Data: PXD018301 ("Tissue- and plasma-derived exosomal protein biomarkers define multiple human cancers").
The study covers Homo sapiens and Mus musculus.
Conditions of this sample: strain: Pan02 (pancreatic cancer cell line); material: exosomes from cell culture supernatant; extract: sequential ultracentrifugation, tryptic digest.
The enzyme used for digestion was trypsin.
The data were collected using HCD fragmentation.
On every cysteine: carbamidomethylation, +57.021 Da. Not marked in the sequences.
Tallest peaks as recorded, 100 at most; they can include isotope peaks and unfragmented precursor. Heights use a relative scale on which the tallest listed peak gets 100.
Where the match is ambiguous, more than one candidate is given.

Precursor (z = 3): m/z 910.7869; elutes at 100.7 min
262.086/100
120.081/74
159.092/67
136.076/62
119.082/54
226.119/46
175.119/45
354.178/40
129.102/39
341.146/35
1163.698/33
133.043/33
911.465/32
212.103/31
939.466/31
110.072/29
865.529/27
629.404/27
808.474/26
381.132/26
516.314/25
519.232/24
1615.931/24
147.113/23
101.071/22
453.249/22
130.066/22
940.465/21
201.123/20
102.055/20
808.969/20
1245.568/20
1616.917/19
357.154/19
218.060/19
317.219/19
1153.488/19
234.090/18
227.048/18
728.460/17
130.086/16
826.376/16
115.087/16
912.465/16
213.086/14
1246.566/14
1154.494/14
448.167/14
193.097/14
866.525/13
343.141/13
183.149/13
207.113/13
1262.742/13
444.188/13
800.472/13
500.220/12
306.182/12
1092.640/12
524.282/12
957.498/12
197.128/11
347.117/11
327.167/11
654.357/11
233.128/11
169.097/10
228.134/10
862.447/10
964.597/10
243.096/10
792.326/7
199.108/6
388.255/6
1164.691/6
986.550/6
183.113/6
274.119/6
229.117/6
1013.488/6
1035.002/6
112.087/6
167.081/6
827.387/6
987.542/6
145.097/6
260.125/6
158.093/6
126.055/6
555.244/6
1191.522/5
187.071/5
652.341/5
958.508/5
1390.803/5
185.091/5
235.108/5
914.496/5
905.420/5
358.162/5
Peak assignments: imm(Q) 101.071 | imm(H) 110.072 | y1-18 129.102 | y1-17 130.086 | imm(C(cam)) 133.043 | imm(Y) 136.076 | y1 147.113 | imm(W) 159.092 | a2 234.090 | b2 262.086 | y3 317.219 | internal PQQ 354.178 | y4 388.255 | b3 448.167 | internal PQQV 453.249 | y6 516.314 | internal PQQVA 524.282 | y7 629.404 | internal PQQVAQ 652.341 | y8 728.460 | y16(2+) 808.474 | y16(2+) M+1 808.969 | y9 865.529 | y9 M+1 866.525 | y10 964.597 | y11 1092.640 | y12 1163.698 | y12 M+1 1164.691 | y13 1262.742 | y14 1390.803 | y16 1615.931
Shortlist:
  TCWSSLCGYPQQVAQVHVLGAAGLK	high, 99%
Matched intensity: 43%
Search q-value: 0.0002
From protein: Calpain-5 (Capn5, O08688)
Position in protein: 506-530
Observed mass: 2729.339 Da